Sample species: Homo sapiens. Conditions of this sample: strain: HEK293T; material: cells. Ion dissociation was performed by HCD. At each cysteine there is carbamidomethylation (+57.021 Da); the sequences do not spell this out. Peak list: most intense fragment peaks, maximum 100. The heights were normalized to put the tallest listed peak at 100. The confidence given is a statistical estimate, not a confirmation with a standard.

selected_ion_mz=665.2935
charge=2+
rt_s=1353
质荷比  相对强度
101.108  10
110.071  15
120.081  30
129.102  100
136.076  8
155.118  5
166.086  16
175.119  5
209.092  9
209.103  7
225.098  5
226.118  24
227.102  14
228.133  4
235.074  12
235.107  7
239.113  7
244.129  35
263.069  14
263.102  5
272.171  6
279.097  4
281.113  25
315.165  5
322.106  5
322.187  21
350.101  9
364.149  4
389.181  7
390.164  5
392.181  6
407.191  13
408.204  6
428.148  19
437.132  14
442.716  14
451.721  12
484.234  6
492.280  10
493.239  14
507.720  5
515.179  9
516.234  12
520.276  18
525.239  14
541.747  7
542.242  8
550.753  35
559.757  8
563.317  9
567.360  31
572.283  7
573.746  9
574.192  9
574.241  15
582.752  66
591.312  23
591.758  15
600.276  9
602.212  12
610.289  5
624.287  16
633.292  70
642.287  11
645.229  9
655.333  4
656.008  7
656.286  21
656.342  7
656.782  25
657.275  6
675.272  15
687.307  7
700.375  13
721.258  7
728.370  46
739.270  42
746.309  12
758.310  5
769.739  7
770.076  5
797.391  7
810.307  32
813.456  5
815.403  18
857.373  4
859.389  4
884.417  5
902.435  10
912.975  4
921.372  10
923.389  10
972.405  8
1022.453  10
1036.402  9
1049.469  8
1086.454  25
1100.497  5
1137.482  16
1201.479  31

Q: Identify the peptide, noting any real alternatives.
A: KDYLAHSSM[Oxidation]DF
Confidence: very high

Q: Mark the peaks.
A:
166.09,y1 +F
281.11,y2 +D
428.15,y3 +M[Oxidation]
515.18,y4 +S
602.21,y5 +S
739.27,y6 +H
810.31,y7 +A
923.39,y8 +L
1086.45,y9 +Y
1201.48,y10 +D
244.13,b2 +KD
407.19,b3 +Y
520.28,b4 +L
591.31,b5 +A
728.37,b6 +H
815.40,b7 +S
408.20,b7++
902.44,b8 +S
451.72,b8++
1049.47,b9 +M[Oxidation]
525.24,b9++
582.75,b10++ +D
263.10,y2-H2O
364.15,y3-CH4SO
675.27,y6-CH4SO
721.26,y6-H2O
746.31,y7-CH4SO
859.39,y8-CH4SO
1022.45,y9-CH4SO
1137.48,y10-CH4SO
226.12,b2-H2O
227.10,b2-NH3
389.18,b3-H2O
390.16,b3-NH3
797.39,b7-H2O
884.42,b8-H2O
442.72,b8-H2O++
516.23,b9-H2O++
1100.50,b10-CH4SO
573.75,b10-H2O++
574.24,b10-NH3++
101.11,a1
492.28,a4
563.32,a5
700.38,a6
633.29,parent-CH4SO++
656.29,parent-H2O++
656.78,parent-NH3++
209.10,int. AH
225.10,int. HS
235.07,int. SM[Oxidation]
263.07,int. M[Oxidation]D
279.10,int. DY
322.11,int. SSM[Oxidation]
322.19,int. LAH
350.10,int. SM[Oxidation]D
392.18,int. DYL
437.13,int. SSM[Oxidation]D
110.07,H immonium
120.08,F immonium
136.08,Y immonium

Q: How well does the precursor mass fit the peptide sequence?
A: Calc. m/z 665.2926, error +1.3 ppm.

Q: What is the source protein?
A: Probable ATP-dependent RNA helicase DDX41 (DDX41, Q9UJV9), residues 612 to 622.